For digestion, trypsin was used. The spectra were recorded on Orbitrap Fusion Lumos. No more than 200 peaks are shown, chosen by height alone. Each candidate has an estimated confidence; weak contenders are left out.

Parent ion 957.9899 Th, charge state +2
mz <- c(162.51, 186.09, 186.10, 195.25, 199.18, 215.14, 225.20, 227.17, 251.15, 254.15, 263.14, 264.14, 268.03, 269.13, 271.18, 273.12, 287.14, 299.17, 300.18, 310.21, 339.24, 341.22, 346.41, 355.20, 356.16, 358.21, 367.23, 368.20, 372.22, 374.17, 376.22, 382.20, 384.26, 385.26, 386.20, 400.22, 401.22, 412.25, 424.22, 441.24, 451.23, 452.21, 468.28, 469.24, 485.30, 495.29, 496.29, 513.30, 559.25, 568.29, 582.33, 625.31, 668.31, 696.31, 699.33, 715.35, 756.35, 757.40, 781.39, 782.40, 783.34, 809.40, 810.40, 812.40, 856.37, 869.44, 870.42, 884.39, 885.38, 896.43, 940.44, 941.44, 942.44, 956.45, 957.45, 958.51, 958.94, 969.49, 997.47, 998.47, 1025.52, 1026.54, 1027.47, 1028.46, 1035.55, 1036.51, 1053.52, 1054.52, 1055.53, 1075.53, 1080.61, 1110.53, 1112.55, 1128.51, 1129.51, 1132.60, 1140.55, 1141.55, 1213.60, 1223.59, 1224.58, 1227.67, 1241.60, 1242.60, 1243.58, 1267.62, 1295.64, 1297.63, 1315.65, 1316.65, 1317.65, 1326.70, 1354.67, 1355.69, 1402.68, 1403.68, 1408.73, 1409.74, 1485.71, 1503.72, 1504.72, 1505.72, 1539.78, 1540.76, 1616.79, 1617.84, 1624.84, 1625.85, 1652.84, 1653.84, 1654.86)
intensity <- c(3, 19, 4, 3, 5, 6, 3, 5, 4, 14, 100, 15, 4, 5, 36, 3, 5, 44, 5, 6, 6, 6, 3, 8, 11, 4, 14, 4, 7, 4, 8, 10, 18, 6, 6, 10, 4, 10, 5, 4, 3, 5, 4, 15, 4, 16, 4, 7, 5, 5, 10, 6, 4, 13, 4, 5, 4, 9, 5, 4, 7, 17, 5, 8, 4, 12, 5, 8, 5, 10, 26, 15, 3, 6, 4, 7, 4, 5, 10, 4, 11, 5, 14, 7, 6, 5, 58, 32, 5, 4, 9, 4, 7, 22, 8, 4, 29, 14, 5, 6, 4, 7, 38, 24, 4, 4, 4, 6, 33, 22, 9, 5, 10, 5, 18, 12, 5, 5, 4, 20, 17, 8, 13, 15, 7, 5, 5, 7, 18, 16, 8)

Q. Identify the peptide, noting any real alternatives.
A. GGALLTSPSGPGYHIMLPF
Match probability: 99%

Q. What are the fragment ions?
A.
263.14	y2
299.17	b4
271.18	a4
1315.65	y12
1316.65	y12+i
1503.72	y14
186.09	b3
1402.68	y13
384.26	a5
1652.84	b17
1504.72	y14+i
495.29	b6-18
1653.84	b17+i
264.14	y2+i
1539.78	b16
1403.68	y13+i
582.33	b7-18
412.25	b5
1317.65	y12+2i
757.40	y6
376.22	y3
1505.72	y14+2i
1654.86	b17+2i
1616.79	y15
513.30	b6
385.26	a5+i
1297.63	y12-18
559.25	int PSGPGY
568.29	int PGYHI
300.18	b4+i
1409.74	b15+i
1408.73	b15
358.21	y3-18
699.33	int PGYHIM
496.29	b6-18+i
1295.64	b14
1485.71	y14-18